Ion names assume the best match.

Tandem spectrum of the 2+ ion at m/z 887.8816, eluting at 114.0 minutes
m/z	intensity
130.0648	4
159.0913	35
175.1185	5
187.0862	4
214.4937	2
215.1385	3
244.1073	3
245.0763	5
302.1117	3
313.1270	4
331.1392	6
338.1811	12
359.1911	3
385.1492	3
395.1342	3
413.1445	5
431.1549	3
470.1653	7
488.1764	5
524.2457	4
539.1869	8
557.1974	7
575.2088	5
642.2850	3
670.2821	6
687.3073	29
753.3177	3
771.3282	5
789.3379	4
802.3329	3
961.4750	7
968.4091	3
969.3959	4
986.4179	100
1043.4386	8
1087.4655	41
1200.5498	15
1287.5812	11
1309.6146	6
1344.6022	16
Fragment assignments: W immonium 159.09; y1 175.12; int. LT 215.14; int. WG 244.11; b2 245.08; int. DW 302.11; int. WGS-H2O 313.13; int. WGS 331.14; y2 338.18; int. GSLT 359.19; b3-H2O 413.14; b3 431.15; b4-H2O 470.17; b4 488.18; y4 524.25; b5-H2O 557.20; b5 575.21; b6-H2O 670.28; y5 687.31; b7-H2O 771.33; b7 789.34; y6 802.33; y8-H2O 968.41; y8-NH3 969.40; y8 986.42; y9 1087.47; y10 1200.55; y11 1287.58; y12 1344.60
First choice: EDWGSLTPSDYGEYR
Match confidence: very strong, 99%
Mods: none
Calculated monoisotopic mass: 1773.7482 Da
Precursor mass error: +0.2 ppm
Intensity explained: 87%
Bond coverage: 11 of 14
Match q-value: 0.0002
Measured neutral mass: 1773.749 Da
Stretches of unproven order: E1-D2, P8-S9, G12-E13

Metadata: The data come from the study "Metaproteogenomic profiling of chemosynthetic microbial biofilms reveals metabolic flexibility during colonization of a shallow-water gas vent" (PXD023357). Experimental condition: organism: microbial mat metagenome (Epsilon- and Gammaproteobacteria); material: filamentous microbial biofilm; setting: shallow-water marine gas vent, about 3 m depth; extract: total protein, Laemmli buffer and urea, in-gel trypsin digest; method: label-free nanoLC-MS/MS, C18, Q Exactive HF, data-dependent acquisition. Proteins were subjected to digestion with trypsin.